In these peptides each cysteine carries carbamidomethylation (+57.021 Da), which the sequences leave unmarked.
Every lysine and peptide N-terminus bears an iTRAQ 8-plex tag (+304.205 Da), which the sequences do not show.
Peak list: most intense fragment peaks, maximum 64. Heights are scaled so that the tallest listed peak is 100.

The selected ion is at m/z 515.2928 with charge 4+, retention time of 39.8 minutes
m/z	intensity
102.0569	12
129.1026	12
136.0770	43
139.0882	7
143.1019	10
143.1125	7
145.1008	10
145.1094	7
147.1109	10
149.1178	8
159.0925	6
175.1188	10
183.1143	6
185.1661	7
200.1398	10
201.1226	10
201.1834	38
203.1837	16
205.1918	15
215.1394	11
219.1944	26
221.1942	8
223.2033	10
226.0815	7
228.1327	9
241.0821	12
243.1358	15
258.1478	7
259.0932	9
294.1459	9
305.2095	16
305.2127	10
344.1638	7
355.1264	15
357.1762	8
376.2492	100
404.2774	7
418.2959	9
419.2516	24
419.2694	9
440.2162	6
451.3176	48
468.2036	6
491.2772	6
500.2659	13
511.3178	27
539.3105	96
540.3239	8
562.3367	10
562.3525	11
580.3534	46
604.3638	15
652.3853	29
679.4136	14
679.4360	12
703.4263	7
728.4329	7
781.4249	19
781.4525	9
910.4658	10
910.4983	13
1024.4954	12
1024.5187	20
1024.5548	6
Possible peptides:
1. AYIEENLELVEK	almost certain, 99%
Modifications: only the fixed ones
Chemical formula: C79[13C]14H152N20[15N]2O29
Calculated monoisotopic mass: 2057.1506 Da
Error: -4.1 ppm
Matched intensity: 52%
Bond coverage: 9 of 11
Stretches of unproven order: L7-L9
Peak assignments:
ion	m/z
imm(Y)	136.0770
internal-NL-CO	200.1398
internal-IE-CO	215.1394
internal-NL	228.1327
internal-EE-H2O	241.0821
internal-IE	243.1358
internal-EE	259.0932
tag ion	305.2127
internal-ENL	357.1762
b1	376.2492
y1	451.3176
a2	511.3178
b2	539.3105
y2-H2O	562.3525
y2	580.3534
b3	652.3853
y3	679.4360
b4	781.4525
b5	910.4983
b6	1024.5187

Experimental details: The material is from Felis catus. Conditions of this sample: time: 7 days post-infection. The sample was digested using trypsin. Run on TripleTOF 5600.